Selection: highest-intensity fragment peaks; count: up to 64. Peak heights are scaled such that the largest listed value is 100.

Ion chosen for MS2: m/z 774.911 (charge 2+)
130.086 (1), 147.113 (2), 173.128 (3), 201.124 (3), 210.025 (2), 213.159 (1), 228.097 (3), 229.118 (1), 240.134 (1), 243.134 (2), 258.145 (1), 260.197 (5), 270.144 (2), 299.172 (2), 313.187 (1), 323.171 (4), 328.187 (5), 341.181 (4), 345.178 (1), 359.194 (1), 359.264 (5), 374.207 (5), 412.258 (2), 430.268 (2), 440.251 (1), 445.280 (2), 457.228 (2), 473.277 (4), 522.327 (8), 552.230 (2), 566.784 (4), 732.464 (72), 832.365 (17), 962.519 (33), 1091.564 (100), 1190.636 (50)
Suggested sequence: IGSTVEDN(deam)PLYVLK (near certain, 98%)
Mods: deamidation on N8; Intensity explained: 85%; Bond coverage: 9 of 13; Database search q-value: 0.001; Protein: Mast cell carboxypeptidase A (CPA3, P15088); Measured neutral mass: 1547.807 Da; Stretches of unproven order: I1-S3, D7-N8, P9-L10
Peak annotations: 130.086 is y1-NH3, 147.113 is y1, 173.128 is int. TV-CO, 201.124 is int. TV, 213.159 is int. VL, 229.118 is int. VE, 240.134 is b3-H2O, 258.145 is b3, 260.197 is y2, 341.181 is b4-H2O, 345.178 is int. GSTV, 359.194 is b4, 359.264 is y3, 374.207 is int. PLY, 440.251 is b5-H2O, 473.277 is int. PLYV, 522.327 is y4, 732.464 is y6, 962.519 is y8, 1091.564 is y9, 1190.636 is y10

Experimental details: The analysed material came from Homo sapiens. The study asks whether the tumor extracellular matrix directly educates tumor-associated macrophage phenotypes in ovarian cancer omental metastasis. Patient metastatic tissues were decellularized, and their ECM composition was profiled by ECM-focused proteomics; these profiles were grouped into ECM composition groups and related to disease score and immune cell counts. Monocytes were then cultured on the decellularized tissues. The sample: clinical group: ovarian cancer metastasis; extract: ECM enrichment, urea solubilization, trypsin digest. Protease used: trypsin. MS used: Q Exactive.